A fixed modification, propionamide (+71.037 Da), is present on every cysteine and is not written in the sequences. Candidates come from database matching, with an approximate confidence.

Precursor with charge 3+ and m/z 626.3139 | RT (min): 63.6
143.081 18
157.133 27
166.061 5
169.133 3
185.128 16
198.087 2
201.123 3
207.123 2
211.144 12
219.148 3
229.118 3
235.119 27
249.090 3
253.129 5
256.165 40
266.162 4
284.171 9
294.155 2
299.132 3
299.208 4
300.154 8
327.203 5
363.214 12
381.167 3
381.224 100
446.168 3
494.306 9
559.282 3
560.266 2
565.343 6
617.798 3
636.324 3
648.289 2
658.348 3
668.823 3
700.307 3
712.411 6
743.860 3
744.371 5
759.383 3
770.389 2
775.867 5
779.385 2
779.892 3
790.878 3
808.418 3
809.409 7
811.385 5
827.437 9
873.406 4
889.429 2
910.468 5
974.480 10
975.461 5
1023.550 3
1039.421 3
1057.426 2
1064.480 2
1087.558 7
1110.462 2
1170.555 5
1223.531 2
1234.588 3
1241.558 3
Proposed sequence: AALAGGTTM[Oxidation]IM[Oxidation]DFAIPHK, very high
Mods: oxidation on M9 and oxidation on M11; Elemental formula: C82H133N21O25S2; Calculated mass: 1875.9223 Da; Mass error: -1.3 ppm; From protein: Dihydropyrimidinase (DPYS, E1BFN6); Position in protein: 126-143; Taxon: Bos taurus
Explained peaks: {"143.081": "b2", "157.133": "int(AL-CO)", "185.128": "int(AL)", "207.123": "int(PH-CO)", "211.144": "int(IP)", "235.119": "int(PH)", "249.090": "int(TM[Oxidation])", "256.165": "b3", "266.162": "y2-H2O", "284.171": "y2", "299.208": "a4", "327.203": "b4", "363.214": "y3-H2O", "381.224": "y3", "494.306": "y4", "565.343": "y5", "617.798": "y10^2+", "712.411": "y6", "775.867": "y14^2+", "779.385": "y15-CH4SO^2+", "779.892": "y15-CH4SO^2+ 13C", "811.385": "y15^2+", "827.437": "y7", "910.468": "y8-CH4SO", "974.480": "y8", "1087.558": "y9", "1234.588": "y10"}

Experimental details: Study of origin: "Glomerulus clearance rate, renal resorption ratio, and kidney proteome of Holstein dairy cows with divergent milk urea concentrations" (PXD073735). Organism(s): Bos taurus. Sample details: strain: German Holstein; material: kidney cortex and medulla; medium: total mixed ration, 15% crude protein. Cleaved with trypsin. Tandem mass spectra were obtained on Q Exactive HF.